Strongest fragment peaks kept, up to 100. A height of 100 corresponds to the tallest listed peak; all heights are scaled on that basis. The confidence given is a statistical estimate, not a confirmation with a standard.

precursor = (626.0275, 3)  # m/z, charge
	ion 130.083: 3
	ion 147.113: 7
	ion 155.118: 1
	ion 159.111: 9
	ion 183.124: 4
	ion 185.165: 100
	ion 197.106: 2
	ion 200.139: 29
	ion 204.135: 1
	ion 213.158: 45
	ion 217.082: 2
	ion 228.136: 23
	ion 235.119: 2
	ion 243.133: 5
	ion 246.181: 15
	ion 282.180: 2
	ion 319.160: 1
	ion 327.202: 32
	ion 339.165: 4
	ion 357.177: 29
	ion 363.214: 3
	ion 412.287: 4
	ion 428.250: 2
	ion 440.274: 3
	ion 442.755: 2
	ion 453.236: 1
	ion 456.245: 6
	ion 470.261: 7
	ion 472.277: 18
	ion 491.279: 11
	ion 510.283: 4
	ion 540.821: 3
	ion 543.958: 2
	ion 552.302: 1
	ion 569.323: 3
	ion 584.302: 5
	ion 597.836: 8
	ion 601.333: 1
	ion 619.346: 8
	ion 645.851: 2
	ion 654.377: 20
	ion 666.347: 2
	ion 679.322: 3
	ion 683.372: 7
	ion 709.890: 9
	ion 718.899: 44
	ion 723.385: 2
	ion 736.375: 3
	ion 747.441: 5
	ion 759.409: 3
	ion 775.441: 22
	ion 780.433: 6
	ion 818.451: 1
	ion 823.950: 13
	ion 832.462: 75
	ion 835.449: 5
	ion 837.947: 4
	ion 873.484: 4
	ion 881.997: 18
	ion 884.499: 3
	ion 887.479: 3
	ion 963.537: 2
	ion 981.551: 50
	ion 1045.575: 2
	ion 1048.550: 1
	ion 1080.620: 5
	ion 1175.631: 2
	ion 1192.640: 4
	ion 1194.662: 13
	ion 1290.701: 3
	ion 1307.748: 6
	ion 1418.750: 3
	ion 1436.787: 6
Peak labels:
y1 +K: 147.11
y2 +V: 246.18
y4 +PE: 472.28
y5 +F: 619.35
y6 +K: 747.44
y7 +H: 884.50
y7++: 442.76
y8 +P: 981.55
y8++: 491.28
y9 +V: 1080.62
y10 +N: 1194.66
y10++: 597.84
y11 +I: 1307.75
y11++: 654.38
y12 +E: 1436.79
y12++: 718.90
y13++ +I: 775.44
y14++ +N: 832.46
y15++ +V: 882.00
b2 +IV: 213.16
b3 +N: 327.20
b5 +IE: 569.32
y5-H2O: 601.33
y8-H2O: 963.54
y12-H2O++: 709.89
y14-NH3++: 823.95
y15-NH3++: 873.48
b5-NH3: 552.30
a2: 185.17
NI-CO internal: 200.14
NI internal: 228.14
PH internal: 235.12
IE internal: 243.13
NIE-H2O internal: 339.17
NIE internal: 357.18
PHK internal: 363.21
VNIE internal: 456.25
NIEI internal: 470.26
PHKF internal: 510.28
PHKFPE internal: 736.38
Candidates, best first:
1) IVNIEINVPHKFPEVK | confident
Modifications: none | Formula: C88H142N22O23 | Matched intensity: 87% | Observed mass: 1875.061 Da | Residues whose order the peaks leave open: P13-E14

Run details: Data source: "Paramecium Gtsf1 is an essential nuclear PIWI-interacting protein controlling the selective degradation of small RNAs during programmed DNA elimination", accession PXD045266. The origin of the sample is Paramecium triaurelia. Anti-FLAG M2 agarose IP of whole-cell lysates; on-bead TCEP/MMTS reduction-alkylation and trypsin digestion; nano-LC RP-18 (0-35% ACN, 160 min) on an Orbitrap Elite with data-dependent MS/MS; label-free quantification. Sample conditions: strain: 51; material: whole cells; time: about 1.5 h before onset of autogamy; extract: anti-FLAG immunoprecipitation. Proteolysis: trypsin. Note that the instrument was LTQ Orbitrap Elite.